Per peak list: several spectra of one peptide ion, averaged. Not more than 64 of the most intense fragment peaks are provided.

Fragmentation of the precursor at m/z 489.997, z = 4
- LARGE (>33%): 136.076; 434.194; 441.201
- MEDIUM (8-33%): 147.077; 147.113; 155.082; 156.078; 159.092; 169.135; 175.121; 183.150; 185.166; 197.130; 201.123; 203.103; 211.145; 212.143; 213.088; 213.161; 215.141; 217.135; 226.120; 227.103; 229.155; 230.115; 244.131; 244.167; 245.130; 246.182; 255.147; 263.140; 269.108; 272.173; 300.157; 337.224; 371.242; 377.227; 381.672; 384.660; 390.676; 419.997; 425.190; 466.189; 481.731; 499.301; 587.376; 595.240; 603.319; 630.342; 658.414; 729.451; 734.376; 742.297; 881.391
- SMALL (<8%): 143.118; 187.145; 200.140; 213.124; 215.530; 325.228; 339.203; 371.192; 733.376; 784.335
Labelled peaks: 136.08 = Y immonium; 175.12 = y1; 255.15 = y2-NH3; 272.17 = y2; 371.24 = y3; 499.30 = y4; 603.32 = b5; 630.34 = y5
Call: KLMTEFNYNSVMQVPR, strong, 90%
PTMs: none
Bonds covered: 6 of 15
Protein's organism: Escherichia coli
Residues the ladder does not order: K1-E5, F6-V11

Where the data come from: Organism: Escherichia coli. MS2 fragmentation method: HCD.